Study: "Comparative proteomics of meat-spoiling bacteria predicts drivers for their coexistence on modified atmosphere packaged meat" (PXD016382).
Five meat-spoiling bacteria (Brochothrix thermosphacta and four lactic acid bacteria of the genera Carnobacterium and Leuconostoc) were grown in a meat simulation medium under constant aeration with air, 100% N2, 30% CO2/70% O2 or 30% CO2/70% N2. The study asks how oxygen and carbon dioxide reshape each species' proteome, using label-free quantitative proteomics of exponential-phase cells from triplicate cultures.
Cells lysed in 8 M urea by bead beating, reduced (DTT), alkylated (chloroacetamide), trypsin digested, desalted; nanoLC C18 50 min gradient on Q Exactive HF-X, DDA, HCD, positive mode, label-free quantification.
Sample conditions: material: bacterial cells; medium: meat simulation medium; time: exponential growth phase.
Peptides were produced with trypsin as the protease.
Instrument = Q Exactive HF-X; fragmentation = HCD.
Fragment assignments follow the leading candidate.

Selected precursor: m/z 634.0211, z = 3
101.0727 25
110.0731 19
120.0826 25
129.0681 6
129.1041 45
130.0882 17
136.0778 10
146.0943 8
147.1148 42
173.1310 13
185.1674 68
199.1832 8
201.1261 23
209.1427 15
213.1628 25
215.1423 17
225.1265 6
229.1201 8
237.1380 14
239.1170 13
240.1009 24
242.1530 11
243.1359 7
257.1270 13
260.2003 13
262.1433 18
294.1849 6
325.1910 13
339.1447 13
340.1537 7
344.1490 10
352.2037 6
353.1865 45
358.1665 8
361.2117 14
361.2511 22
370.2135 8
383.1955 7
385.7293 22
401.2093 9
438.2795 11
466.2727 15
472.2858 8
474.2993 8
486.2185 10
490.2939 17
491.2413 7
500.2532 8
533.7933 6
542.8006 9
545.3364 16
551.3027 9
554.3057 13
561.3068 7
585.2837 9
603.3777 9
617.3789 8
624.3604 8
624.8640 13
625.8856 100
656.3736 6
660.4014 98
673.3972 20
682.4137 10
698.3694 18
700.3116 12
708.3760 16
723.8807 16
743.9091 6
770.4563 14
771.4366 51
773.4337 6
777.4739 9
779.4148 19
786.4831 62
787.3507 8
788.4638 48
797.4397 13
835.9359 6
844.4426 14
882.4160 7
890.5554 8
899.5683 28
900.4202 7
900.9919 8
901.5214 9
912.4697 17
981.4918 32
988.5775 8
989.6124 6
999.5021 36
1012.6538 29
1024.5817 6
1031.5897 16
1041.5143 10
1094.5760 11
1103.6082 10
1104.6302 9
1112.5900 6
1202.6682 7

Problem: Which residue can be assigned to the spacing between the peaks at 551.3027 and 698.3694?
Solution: Between the peaks lies a gap of 147.0667, matching phenylalanine (F), for which the residue mass is 147.0684.

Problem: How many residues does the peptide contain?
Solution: The peptide is 17 residues long.

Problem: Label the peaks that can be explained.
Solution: 101.0727 Q immonium, 110.0731 H immonium, 120.0826 F immonium, 129.1041 y1-H2O, 130.0882 y1-NH3, 147.1148 y1, 173.1310 int(LS-CO), 185.1674 a2, 201.1261 int(LS), 213.1628 b2, 215.1423 int(TL), 225.1265 int(LE-H2O), 237.1380 y4-NH3²⁺, 242.1530 int(LQ), 243.1359 int(LE), 260.2003 y2, 339.1447 int(SNH), 361.2511 y3, 385.7293 y7-H2O²⁺, 401.2093 int(GLET), 472.2858 y4-H2O, 486.2185 int(SNHF), 490.2939 y4, 500.2532 b9²⁺, 551.3027 b5, 603.3777 y5, 660.4014 y6, 698.3694 b6, 743.9091 y13²⁺, 770.4563 y7-H2O, 771.4366 y7-NH3, 788.4638 y7, 797.4397 b7, 835.9359 y15-NH3²⁺, 844.4426 y15²⁺, 900.9919 y16²⁺, 912.4697 b8, 981.4918 b9-H2O, 988.5775 y9, 999.5021 b9, 1094.5760 b10-H2O, 1103.6082 y10, 1112.5900 b10, 1202.6682 y11

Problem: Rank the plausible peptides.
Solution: VLSNHFVDSLQGLETLK
Match confidence: secure
Next best: none
Another precursor seems to contribute: QQLILQAIVDK, 2+, precursor 634.89. Ions: 257.1270 b2, 262.1433 y2, 361.2117 y3, 370.2135 b3, 474.2993 y4, 545.3364 y5, 673.3972 y6, 786.4831 y7, 899.5683 y8, 1012.6538 y9